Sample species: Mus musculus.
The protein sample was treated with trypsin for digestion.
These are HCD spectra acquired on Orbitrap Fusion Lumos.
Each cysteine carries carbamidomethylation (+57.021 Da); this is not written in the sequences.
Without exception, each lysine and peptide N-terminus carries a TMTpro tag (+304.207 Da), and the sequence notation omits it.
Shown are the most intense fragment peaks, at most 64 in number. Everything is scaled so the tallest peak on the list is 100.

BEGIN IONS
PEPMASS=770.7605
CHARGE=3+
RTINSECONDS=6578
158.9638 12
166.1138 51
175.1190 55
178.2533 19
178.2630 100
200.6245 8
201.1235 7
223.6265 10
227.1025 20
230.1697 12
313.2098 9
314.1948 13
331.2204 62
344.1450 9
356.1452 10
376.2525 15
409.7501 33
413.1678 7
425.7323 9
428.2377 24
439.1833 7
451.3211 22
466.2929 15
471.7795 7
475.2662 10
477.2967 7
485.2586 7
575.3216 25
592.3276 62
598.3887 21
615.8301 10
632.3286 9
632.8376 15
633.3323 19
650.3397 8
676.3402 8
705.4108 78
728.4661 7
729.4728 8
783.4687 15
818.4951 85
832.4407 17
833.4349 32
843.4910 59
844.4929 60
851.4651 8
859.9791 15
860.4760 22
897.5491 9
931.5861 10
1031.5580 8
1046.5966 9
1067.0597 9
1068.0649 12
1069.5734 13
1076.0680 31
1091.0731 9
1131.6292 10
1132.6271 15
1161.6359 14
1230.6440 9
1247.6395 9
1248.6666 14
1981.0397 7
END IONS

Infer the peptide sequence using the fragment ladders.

Precursor at m/z 770.7605 and 3+, hence neutral mass 2309.260 Da.

The y ladder begins at 19.018 (water plus a proton) and is read from the C-terminus:
y1 175.1190: +156.1012 = R
y2 331.2204: +156.1014 = R
y? 650.3397: +319.1193 = an unresolved gap
From the last y ion to the intact peptide (MH+): 1659.93 = an unresolved gap

b series, N-terminal end first, starting from the mass of a proton (1.007):
b1 376.2525: +375.2452 = A with the terminal +304.21
b2 477.2967: +101.0442 = T
b3 592.3276: +115.0309 = D
b4 705.4108: +113.0832 = L/I
b5 818.4951: +113.0843 = L/I
b6 931.5861: +113.0910 = L/I
b7 1046.5966: +115.0105 = D
b8 1161.6359: +115.0393 = D
b9 1248.6666: +87.0307 = S

Across the two ladders, b 1248.6666 to the complement of y 650.3397: 412.27 = an unresolved gap

Putting the steps together: ATDLLLDDS[412.27 Da][319.1193 Da]RR. This is not a full sequence. Any L could be I.

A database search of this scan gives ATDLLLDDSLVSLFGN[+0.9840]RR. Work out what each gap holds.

The gap of 412.27 is LVSL, calculated 412.269.
The gap of 319.1193 is FGN[+0.9840], calculated 319.117.
The whole peptide comes to 2309.255 Da, against 2309.260 measured.

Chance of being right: 99%
Fragment assignments: 818.50: b5+ | 705.41: b4+ | 592.33: b3+ | 331.22: y2+ | 175.12: y1+ | 166.11: y2++ | 833.43: y7-NH3+ | 575.32: y10++ | 428.24: y3-H2O+ | 860.48: y15++ M+1 | 832.44: y7-H2O+ | 859.98: y15++ | 632.84: y11++ | 376.25: b1+ | 1161.64: b8+ | 1248.67: b9+ | 314.19: y2-NH3+ | 1131.63: y10-H2O+ | 223.63: y3++ | 931.59: b6+ | 475.27: y8++ | 344.15: internal LDD | 313.21: y2-H2O+ | 1046.60: b7+ | 1230.64: b9-H2O+ | 425.73: y7++ | 1247.64: y11-NH3+ | 650.34: y5+ | 851.47: y15-NH3++ | 477.30: b2+ | 201.12: internal SL | 485.26: y4-H2O+